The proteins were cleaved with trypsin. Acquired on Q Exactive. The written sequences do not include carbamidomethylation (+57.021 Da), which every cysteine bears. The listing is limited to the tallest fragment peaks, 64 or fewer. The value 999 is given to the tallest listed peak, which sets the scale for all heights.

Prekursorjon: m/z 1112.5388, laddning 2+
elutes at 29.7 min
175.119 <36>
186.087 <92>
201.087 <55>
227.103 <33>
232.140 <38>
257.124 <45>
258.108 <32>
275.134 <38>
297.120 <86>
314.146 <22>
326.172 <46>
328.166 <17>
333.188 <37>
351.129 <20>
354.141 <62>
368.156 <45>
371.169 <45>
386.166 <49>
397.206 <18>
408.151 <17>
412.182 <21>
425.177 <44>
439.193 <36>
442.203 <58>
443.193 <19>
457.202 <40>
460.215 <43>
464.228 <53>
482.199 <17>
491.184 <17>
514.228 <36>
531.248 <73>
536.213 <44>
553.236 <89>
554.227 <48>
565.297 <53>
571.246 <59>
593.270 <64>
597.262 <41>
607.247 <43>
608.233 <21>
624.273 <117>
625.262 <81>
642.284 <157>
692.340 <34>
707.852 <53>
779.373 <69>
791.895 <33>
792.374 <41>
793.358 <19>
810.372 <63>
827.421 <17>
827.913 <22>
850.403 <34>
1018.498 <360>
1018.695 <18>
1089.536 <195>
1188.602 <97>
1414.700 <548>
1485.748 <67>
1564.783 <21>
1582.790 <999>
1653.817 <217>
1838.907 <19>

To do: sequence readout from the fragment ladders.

Precursor m/z = 1112.5388, charge = 2+, neutral mass = 2223.063 Da.

Starting from water plus a proton (19.018), the y series reads from the C-terminus:
y1 175.119: +156.101 = R
y2 232.140: +57.021 = G
y3 333.188: +101.048 = T
y4 464.228: +131.040 = M
y5 593.270: +129.042 = E
y6 692.340: +99.070 = V
y7 779.373: +87.033 = S
y8 850.403: +71.030 = A
y10 1018.498: +168.095 = possibly A + P
y11 1089.536: +71.038 = A
y12 1188.602: +99.066 = V
y14 1414.700: +226.098 = possibly E + P
y15 1485.748: +71.048 = A
y16 1582.790: +97.042 = P
y17 1653.817: +71.027 = A
y19 1838.907: +185.090 = possibly A + N, or G + Q
Spacing between the final y ion and MH+: 385.16 = a stretch that the mass alone does not identify

With a proton (1.007) as the starting point, the b ladder from the N-terminus reads:
b2 201.087: +200.080 = possibly A + E
b3 258.108: +57.021 = G
b4 386.166: +128.058 = Q
b5 443.193: +57.027 = G
b6 571.246: +128.053 = Q
b7 642.284: +71.038 = A
b9 810.372: +168.088 = possibly A + P

These steps get as far as [200.080 Da]GQGQAPA[226.098 Da]VA[168.095 Da]ASVEMTGR, leaving the gaps open.

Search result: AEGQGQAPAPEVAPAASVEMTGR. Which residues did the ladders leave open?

200.080 Da is AE, whose residues add up to 200.080.
226.098 Da is PE, whose residues add up to 226.095.
168.095 Da is PA, whose residues add up to 168.090.
Calculated mass 2223.059 Da; observed 2223.063 Da.

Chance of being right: 99%
Ions assigned: y1 (175.119) | internal GQ (186.087) | b2 (201.087) | internal PE (227.103) | y2 (232.140) | internal GQA (257.124) | b3 (258.108) | internal QGQ (314.146) | internal PEV (326.172) | y3 (333.188) | b4-H2O (368.156) | internal GQGQ (371.169) | b4 (386.166) | internal APEV (397.206) | b5-H2O (425.177) | b5 (443.193) | y4 (464.228) | b6-H2O (553.236) | b6-NH3 (554.227) | internal PAPEVA (565.297) | b6 (571.246) | y5 (593.270) | b7-H2O (624.273) | b7-NH3 (625.262) | b7 (642.284) | y6 (692.340) | y14 2+ (707.852) | y7 (779.373) | y16 2+ (791.895) | b9 (810.372) | y17 2+ (827.421) | y8 (850.403) | y10 (1018.498) | y11 (1089.536) | y12 (1188.602) | y14 (1414.700) | y15 (1485.748) | y16-H2O (1564.783) | y16 (1582.790) | y17 (1653.817) | y19 (1838.907)